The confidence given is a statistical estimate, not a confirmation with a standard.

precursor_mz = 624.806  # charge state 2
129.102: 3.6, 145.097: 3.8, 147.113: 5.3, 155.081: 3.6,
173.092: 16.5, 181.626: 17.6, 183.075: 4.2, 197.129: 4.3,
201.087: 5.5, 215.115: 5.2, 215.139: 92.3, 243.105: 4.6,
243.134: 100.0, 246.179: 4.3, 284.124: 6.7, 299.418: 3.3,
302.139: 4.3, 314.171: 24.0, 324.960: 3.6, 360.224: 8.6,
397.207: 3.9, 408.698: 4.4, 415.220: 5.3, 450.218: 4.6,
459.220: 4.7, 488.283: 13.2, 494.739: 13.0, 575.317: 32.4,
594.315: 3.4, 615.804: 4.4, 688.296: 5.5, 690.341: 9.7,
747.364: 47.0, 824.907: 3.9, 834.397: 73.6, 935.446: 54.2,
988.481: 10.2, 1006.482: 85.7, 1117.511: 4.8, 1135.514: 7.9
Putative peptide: LEATSGDSGANVK
Confidence: very high
Molecular formula: C50H85N15O22
Share of listed intensity explained: 89%
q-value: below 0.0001
From protein: V-type proton ATPase subunit G2 (VHA-G2, O82629)
Protein positions: 57-69
Protein's organism: Arabidopsis thaliana
Ion assignments:
129.102: 3.6 <y1-H2O>, 145.097: 3.8 <int AT-CO>, 147.113: 5.3 <y1>, 155.081: 3.6 <int AT-H2O>,
173.092: 16.5 <int AT>, 181.626: 17.6 <none>, 183.075: 4.2 <int EA-H2O>, 197.129: 4.3 <none>,
201.087: 5.5 <int EA>, 215.115: 5.2 <none>, 215.139: 92.3 <a2>, 243.105: 4.6 <none>,
243.134: 100.0 <b2>, 246.179: 4.3 <y2>, 284.124: 6.7 <none>, 299.418: 3.3 <none>,
302.139: 4.3 <none>, 314.171: 24.0 <b3>, 324.960: 3.6 <none>, 360.224: 8.6 <y3>,
397.207: 3.9 <b4-H2O>, 408.698: 4.4 <y9-H2O++>, 415.220: 5.3 <b4>, 450.218: 4.6 <none>,
459.220: 4.7 <y10-H2O++>, 488.283: 13.2 <y5>, 494.739: 13.0 <y11-H2O++>, 575.317: 32.4 <y6>,
594.315: 3.4 <none>, 615.804: 4.4 <precursor-H2O++>, 688.296: 5.5 <none>, 690.341: 9.7 <y7>,
747.364: 47.0 <y8>, 824.907: 3.9 <none>, 834.397: 73.6 <y9>, 935.446: 54.2 <y10>,
988.481: 10.2 <none>, 1006.482: 85.7 <y11>, 1117.511: 4.8 <y12-H2O>, 1135.514: 7.9 <y12>

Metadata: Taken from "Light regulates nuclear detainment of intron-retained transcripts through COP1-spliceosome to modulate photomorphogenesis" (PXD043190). The sample was sourced from Arabidopsis thaliana. Conditions of this sample: genotype: DCS1 overexpression (YFP tag); treatment: immunoprecipitation bait DCS1 (YFP tag). The digest was prepared with trypsin. Instrument: Orbitrap Fusion (fragmentation by HCD).